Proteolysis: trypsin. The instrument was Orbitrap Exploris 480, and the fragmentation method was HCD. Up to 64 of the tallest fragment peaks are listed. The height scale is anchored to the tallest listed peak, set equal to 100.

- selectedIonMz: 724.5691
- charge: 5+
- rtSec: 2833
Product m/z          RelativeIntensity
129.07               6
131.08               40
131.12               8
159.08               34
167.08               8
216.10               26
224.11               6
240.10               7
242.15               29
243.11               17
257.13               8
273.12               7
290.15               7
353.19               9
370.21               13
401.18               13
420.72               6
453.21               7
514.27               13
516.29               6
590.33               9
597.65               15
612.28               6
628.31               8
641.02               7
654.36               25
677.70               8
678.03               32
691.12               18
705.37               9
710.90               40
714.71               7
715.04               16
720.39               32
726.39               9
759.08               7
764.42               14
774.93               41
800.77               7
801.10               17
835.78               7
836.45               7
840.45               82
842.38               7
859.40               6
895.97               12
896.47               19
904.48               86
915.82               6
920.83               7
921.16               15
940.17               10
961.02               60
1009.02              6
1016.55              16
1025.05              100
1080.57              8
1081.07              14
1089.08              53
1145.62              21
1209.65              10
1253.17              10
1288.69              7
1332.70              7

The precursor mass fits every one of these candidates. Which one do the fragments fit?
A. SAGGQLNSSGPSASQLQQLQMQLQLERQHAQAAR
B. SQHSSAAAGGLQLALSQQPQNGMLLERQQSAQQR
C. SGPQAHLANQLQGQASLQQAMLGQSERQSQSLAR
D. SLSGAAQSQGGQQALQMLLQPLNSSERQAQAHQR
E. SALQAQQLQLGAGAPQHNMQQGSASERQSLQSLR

A, which is SAGGQLNSSGPSASQLQQLQMQLQLERQHAQAAR. Matched b and y fragment ions: 24 for A, 1 for B, 1 for C, 0 for D and 3 for E.

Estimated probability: 99%
Ion assignments: 129.07 [int(AG)], 131.08 [a2], 159.08 [b2], 216.10 [b3], 242.15 [int(QL)], 243.11 [int(GGQ)], 257.13 [int(QQ)], 273.12 [b4], 370.21 [int(QLQ)], 401.18 [b5], 514.27 [b6], 516.29 [y5], 590.33 [y10++], 628.31 [b7], 641.02 [y16+++], 654.36 [y11++], 710.90 [y12++], 726.39 [y18+++], 774.93 [y13++], 835.78 [y21+++], 840.45 [y14++], 842.38 [b10-NH3], 859.40 [b10], 895.97 [y15-NH3++], 896.47 [y15-NH3++ M+1], 904.48 [y15++], 920.83 [y24+++], 961.02 [y16++], 1016.55 [y17-NH3++], 1025.05 [y17++], 1080.57 [y18-NH3++], 1081.07 [y18-NH3++ M+1], 1089.08 [y18++], 1145.62 [y19++], 1209.65 [y20++], 1253.17 [y21++], 1288.69 [y22++]